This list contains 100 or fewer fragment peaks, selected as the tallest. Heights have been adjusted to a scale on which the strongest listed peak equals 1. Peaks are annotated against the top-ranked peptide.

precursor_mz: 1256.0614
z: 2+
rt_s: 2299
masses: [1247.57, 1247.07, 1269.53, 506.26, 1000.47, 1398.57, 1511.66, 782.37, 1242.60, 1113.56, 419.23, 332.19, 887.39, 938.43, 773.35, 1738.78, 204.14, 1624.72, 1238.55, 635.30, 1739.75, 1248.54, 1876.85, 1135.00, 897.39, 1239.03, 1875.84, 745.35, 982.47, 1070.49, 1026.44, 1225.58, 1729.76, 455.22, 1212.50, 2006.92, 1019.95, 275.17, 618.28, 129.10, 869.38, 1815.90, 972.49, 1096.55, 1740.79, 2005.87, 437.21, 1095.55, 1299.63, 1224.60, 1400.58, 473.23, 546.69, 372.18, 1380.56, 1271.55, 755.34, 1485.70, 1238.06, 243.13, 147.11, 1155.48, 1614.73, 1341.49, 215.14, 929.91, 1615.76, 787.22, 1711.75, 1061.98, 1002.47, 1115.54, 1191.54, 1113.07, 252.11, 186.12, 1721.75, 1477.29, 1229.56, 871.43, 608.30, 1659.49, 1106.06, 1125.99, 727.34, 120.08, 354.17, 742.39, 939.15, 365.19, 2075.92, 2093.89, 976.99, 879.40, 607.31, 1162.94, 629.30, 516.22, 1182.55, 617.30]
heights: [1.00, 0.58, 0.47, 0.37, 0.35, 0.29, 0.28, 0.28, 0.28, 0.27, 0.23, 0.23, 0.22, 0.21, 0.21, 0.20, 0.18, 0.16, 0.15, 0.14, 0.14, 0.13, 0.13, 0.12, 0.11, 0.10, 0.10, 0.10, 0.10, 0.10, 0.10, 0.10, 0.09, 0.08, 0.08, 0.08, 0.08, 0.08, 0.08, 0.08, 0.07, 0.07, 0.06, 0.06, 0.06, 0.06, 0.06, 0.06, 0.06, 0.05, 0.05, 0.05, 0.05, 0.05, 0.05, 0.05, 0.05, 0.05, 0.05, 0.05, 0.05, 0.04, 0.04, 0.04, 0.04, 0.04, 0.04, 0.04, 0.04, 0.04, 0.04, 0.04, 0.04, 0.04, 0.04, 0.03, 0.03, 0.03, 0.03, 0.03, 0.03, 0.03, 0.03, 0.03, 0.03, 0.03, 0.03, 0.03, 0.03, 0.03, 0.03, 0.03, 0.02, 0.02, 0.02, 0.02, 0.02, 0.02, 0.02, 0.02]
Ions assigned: {"1247.57": "p-NH3++", "1247.07": "p-H2O++", "1269.53": "y13+", "506.26": "y6+", "1000.47": "b8+", "1398.57": "y14+", "1511.66": "y15+", "782.37": "y8+", "1242.60": "b10+", "1113.56": "b9+", "419.23": "y5+", "332.19": "y4+", "887.39": "b7+", "938.43": "y18++", "773.35": "b6+", "1738.78": "y17+", "204.14": "y2+", "1624.72": "y16+", "635.30": "y7+", "1876.85": "b16+", "1135.00": "y21++", "897.39": "y9+", "1875.84": "y18+", "745.35": "a6+", "982.47": "b8-H2O+", "1070.49": "y20++", "1026.44": "y10+", "1225.58": "b10-NH3+", "1729.76": "b15+", "455.22": "b4-H2O+", "1212.50": "y12+", "1019.95": "y19++", "275.17": "y3+", "618.28": "b5-H2O+", "129.10": "y1-H2O+", "869.38": "b7-H2O+", "972.49": "a8+", "1096.55": "b9-NH3+", "2005.87": "b17+", "1095.55": "b9-H2O+", "1299.63": "b11+", "1224.60": "b10-H2O+", "473.23": "b4+", "372.18": "b3+", "1380.56": "y14-H2O+", "755.34": "b6-H2O+", "1485.70": "b13+", "243.13": "b2+", "147.11": "y1+", "1155.48": "y11+", "1614.73": "b14+", "215.14": "a2+", "929.91": "b16-H2O++", "1711.75": "b15-H2O+", "1191.54": "y22++", "252.11": "int. HN", "186.12": "y2-H2O+", "1721.75": "y17-NH3+", "1125.99": "y21-H2O++", "120.08": "F immonium", "354.17": "b3-H2O+", "365.19": "int. HNL", "879.40": "y9-H2O+", "516.22": "int. TYHN", "1182.55": "y22-H2O++", "617.30": "y7-H2O+"}
Likeliest peptide: EIETYHNLLEGGQ(deam)EDFESSGAGK [99%]
Monoisotopic mass: 2510.1085 Da; Mass error: -0.1 ppm; Matched intensity: 84%; Backbone bonds with an ion: 22 of 22; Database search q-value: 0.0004; Species: Homo sapiens; Precursor neutral mass: 2510.108 Da

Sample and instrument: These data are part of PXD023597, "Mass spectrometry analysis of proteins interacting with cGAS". The sample was sourced from Homo sapiens. Digested with trypsin. The fragmentation method was HCD, and the measurements were made on LTQ Orbitrap Elite.